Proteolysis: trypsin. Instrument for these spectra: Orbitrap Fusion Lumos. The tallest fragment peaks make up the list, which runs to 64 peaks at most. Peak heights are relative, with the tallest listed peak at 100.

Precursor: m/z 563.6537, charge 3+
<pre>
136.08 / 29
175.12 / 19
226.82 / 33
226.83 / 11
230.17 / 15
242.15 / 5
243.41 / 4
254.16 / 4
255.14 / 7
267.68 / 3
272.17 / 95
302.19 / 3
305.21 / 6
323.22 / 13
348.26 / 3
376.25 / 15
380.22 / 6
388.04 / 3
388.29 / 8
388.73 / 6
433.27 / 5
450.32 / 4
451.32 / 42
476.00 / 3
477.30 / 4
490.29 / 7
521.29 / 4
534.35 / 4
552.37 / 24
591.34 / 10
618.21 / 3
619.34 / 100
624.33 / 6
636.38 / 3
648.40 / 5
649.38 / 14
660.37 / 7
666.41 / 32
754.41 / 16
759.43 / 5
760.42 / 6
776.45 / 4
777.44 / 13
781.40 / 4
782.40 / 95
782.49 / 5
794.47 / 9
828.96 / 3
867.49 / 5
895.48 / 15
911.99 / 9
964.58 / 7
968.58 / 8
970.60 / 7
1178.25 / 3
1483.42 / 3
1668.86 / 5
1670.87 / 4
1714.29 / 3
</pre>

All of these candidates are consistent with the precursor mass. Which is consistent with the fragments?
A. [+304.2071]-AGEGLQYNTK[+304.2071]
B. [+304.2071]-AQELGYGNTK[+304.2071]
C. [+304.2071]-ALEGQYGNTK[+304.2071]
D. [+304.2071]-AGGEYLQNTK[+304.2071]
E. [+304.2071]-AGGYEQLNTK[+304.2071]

Answer D: [+304.2071]-AGGEYLQNTK[+304.2071]. Matched ions (b and y): 6 for A, 4 for B, 4 for C, 10 for D and 7 for E.

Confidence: 99%
Annotation:
* 619.34 = b4
* 782.40 = b5
* 451.32 = y1
* 666.41 = y3
* 136.08 = Y immonium
* 552.37 = y2
* 754.41 = a5
* 895.48 = b6
* 376.25 = b1
* 649.38 = y3-NH3
* 777.44 = y4-NH3
* 591.34 = a4
* 794.47 = y4
* 490.29 = b3
* 305.21 = tag ion
* 388.73 = y4-H2O++
* 867.49 = a6
* 242.15 = internal-LQ
* 433.27 = b2
* 648.40 = y3-H2O
* 534.35 = y2-H2O
* 267.68 = y2-H2O++
* 348.26 = a1